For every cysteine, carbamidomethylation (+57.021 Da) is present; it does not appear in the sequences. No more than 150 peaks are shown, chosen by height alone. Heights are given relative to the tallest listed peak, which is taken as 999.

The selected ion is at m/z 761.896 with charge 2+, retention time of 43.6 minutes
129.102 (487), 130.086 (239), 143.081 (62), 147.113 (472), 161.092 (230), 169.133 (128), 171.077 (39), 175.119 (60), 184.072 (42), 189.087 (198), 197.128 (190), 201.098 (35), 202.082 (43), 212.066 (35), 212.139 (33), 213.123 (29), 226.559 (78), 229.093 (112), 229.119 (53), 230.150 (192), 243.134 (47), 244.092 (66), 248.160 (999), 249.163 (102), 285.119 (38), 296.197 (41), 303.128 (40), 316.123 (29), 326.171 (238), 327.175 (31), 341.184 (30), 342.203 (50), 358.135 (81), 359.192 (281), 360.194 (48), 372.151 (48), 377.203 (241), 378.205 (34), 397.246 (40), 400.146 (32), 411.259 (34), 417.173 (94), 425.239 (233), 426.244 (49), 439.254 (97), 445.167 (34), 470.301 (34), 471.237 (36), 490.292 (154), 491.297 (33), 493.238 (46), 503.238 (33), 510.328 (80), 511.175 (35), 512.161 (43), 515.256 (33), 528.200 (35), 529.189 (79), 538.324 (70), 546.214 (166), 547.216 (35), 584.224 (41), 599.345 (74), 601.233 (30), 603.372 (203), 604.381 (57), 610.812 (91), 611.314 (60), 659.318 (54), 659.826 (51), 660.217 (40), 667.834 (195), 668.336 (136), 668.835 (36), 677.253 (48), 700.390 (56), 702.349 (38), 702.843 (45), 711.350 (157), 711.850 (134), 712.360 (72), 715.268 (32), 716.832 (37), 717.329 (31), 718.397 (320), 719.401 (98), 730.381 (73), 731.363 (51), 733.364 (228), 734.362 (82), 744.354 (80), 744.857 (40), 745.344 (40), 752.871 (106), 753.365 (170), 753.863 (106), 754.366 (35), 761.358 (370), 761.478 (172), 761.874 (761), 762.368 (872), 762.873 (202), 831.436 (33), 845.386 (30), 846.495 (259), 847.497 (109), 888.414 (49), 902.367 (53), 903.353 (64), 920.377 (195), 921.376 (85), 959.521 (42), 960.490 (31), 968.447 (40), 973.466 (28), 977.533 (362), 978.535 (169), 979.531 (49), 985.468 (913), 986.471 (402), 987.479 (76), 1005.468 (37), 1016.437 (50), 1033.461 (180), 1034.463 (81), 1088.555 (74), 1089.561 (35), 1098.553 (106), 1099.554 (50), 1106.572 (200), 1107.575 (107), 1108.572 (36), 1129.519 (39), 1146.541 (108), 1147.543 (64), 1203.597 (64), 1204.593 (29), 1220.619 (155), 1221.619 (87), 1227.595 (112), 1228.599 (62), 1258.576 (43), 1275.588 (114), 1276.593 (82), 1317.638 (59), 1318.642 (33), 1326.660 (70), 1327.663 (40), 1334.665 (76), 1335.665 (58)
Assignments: [(175.12, "y1"), (515.26, "y4"), (888.41, "y8"), (985.47, "y9"), (493.24, "y9++"), (1098.55, "y10"), (1227.60, "y11"), (1326.66, "y12"), (197.13, "b2"), (296.20, "b3"), (425.24, "b4"), (538.32, "b5"), (968.45, "y9-NH3"), (1088.56, "b11-NH3"), (169.13, "a2"), (397.25, "a4"), (510.33, "a5"), (426.24, "b4 13C"), (986.47, "y9 13C"), (987.48, "y9 13C2"), (1089.56, "b11-NH3 13C"), (1099.55, "y10 13C"), (1228.60, "y11 13C"), (1327.66, "y12 13C")]
Best hit: VPVEIPSGTQPNER
ID confidence: 99%
Also possible: none
Mods: none | Formula: C65H107N19O23 | Calculated mass: 1521.7787 Da | Intensity explained: 17% | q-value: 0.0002 | Protein: Chaperone protein DnaJ (dnaJ, H9UEI2) | Position in protein: 316-329 | Precursor neutral mass: 1521.777 Da

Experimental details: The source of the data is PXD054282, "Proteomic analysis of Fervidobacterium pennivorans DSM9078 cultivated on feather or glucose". The biological source of the sample is Fervidobacterium pennivorans DSM 9078. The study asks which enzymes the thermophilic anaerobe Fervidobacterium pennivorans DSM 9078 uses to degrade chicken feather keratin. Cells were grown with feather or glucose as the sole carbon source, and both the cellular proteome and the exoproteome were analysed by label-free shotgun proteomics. Recorded for this sample: strain: DSM 9078; genome: CP003260. Digested with trypsin. Which instrument? Orbitrap Exploris 480.